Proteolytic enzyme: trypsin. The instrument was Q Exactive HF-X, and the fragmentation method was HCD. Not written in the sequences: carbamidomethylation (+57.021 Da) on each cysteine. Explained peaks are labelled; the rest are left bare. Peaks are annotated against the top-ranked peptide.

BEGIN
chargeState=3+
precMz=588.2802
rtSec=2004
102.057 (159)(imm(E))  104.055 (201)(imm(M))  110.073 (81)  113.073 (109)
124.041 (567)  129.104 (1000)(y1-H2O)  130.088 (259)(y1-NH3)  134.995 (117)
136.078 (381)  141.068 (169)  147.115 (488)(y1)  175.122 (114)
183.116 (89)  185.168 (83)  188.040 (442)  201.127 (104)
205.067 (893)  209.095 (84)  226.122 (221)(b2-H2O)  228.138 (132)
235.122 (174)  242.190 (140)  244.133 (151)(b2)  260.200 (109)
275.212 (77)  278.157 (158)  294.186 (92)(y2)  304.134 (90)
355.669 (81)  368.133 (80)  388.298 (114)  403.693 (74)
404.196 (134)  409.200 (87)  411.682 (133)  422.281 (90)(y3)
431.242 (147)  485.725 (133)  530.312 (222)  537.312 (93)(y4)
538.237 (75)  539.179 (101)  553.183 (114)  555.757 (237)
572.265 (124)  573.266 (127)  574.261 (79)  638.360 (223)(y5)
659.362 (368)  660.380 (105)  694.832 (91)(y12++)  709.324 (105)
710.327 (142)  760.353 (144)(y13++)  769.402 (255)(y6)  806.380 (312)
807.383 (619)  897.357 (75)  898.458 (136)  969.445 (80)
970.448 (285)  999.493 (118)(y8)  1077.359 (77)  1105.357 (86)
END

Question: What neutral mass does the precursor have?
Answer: 1761.819 Da, from (m/z − 1.00728) × 3.

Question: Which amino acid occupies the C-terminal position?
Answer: Lysine [K].

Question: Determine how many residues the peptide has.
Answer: A total of 15 residues.

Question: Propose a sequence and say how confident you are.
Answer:
1. DKMTNSSTEMTDKFK, 99%
Probably co-isolated: GM(+15.99)YPHYMMK (2+, m/z 587.26): b2 (205.067); y2 (278.157); b3 (368.133); y3 (409.200); y4 (572.265); y5 (709.324); y6 (806.380); y7 (969.445)